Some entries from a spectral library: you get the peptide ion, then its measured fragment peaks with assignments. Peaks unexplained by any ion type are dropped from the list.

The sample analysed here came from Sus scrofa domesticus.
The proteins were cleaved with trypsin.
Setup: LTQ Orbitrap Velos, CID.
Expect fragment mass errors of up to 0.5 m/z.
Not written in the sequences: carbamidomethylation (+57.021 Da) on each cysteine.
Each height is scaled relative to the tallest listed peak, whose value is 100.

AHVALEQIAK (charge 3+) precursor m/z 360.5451
147.24|24 (y1)
218.09|65 (y2)
246.64|41 (b5^2)
311.44|100 (b6^2)
331.41|75 (y3)
375.65|50 (b7^2)
379.33|46 (b4)
432.15|20 (b8^2)
458.55|31 (b9-18^2)
459.43|73 (y4)
492.47|88 (b5)
Confidence: high, 99%

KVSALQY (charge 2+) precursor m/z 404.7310
135.99|10 (Imm-Y)
182.09|54 (y1)
228.13|4 (b2)
310.15|8 (y2)
314.48|13 (b6^2)
499.39|36 (b5)
500.35|13 (b5 iso1)
563.35|3 (y5-18)
627.42|100 (b6)
628.40|37 (b6 iso1)
Confidence: high, 99%

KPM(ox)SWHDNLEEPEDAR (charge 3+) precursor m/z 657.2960
246.17|42 (y2)
449.79|16 (b7^2)
506.85|55 (b8^2)
554.41|10 (b9-18^2)
563.40|32 (b9^2)
587.27|100 (y5)
588.41|20 (y5 iso1)
628.00|24 (b10^2)
692.25|11 (b11^2)
698.41|9 (y6-18)
716.37|43 (y6)
717.38|14 (y6 iso1)
845.36|48 (y7)
846.45|19 (y7 iso1)
863.20|27 (b14^2)
898.52|10 (b15^2 or b7)
921.35|10 (y15^2)
1072.52|10 (y9)
Confidence: high, 98%

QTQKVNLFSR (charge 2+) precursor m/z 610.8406
212.05|18 (b2-18)
262.22|13 (y2)
409.24|21 (y3)
469.23|15 (b4-17)
522.22|23 (y4)
568.32|29 (b5-17)
619.37|10 (y5-17)
636.39|100 (y5)
735.42|70 (y6)
863.59|29 (y7)
991.66|16 (y8)
Confidence: high, 99%